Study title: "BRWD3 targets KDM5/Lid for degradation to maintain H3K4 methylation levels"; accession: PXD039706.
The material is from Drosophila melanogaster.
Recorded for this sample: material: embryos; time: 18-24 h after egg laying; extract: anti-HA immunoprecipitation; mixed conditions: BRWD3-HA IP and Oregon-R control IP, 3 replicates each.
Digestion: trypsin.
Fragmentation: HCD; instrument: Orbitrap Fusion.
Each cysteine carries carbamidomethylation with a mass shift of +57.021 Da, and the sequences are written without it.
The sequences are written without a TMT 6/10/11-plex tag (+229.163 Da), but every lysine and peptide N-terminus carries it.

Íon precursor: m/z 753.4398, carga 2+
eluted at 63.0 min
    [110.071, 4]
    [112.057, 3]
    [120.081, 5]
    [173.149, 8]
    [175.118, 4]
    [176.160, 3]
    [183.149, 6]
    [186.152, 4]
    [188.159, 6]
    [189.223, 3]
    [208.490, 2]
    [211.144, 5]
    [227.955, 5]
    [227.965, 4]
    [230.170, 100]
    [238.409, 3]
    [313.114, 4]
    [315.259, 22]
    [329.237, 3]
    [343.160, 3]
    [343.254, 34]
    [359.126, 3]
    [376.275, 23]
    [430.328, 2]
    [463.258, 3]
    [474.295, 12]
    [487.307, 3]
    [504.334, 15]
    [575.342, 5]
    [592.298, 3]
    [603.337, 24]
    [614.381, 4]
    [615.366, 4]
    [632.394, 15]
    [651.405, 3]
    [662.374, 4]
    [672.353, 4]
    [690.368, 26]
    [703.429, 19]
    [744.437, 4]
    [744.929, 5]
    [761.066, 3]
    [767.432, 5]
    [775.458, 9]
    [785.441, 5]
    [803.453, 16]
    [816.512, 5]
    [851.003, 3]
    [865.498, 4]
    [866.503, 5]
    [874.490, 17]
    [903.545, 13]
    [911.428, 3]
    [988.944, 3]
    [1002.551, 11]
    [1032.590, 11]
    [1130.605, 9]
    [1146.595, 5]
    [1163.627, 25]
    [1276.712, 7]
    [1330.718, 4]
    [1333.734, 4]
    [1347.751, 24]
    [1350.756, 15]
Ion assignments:
| m/z | ion |
|---|---|
| 376.275 | y1 +K |
| 504.334 | y2 +Q |
| 632.394 | y3 +Q |
| 703.429 | y4 +A |
| 816.512 | y5 +I |
| 903.545 | y6 +S |
| 1032.590 | y7 +E |
| 1163.627 | y8 +M |
| 343.254 | b1 +I |
| 474.295 | b2 +M |
| 603.337 | b3 +E |
| 690.368 | b4 +S |
| 803.453 | b5 +I |
| 874.490 | b6 +A |
| 1002.551 | b7 +Q |
| 1130.605 | b8 +Q |
| 487.307 | y2-17 |
| 614.381 | y3-18 |
| 615.366 | y3-17 |
| 1146.595 | y8-17 |
| 672.353 | b4-18 |
| 785.441 | b5-18 |
| 315.259 | a1 |
| 575.342 | a3 |
| 662.374 | a4 |
| 775.458 | a5 |
| 744.437 | precursor-18^2 |
| 744.929 | precursor-17^2 |
| 230.170 | cleaved tag |
Best candidate: IMESIAQQK [very strong]
Mods: only the fixed ones
Chemical formula: C60[13C]8H118N14[15N]2O19S
Calculated mass: 1504.8689 Da
Explained intensity: 73%
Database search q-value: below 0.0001
Source protein: ATP-dependent RNA helicase abstrakt (abs, Q9V3C0)
Taxon: Drosophila melanogaster
Precursor neutral mass: 1504.865 Da
Residues whose order the peaks leave open: none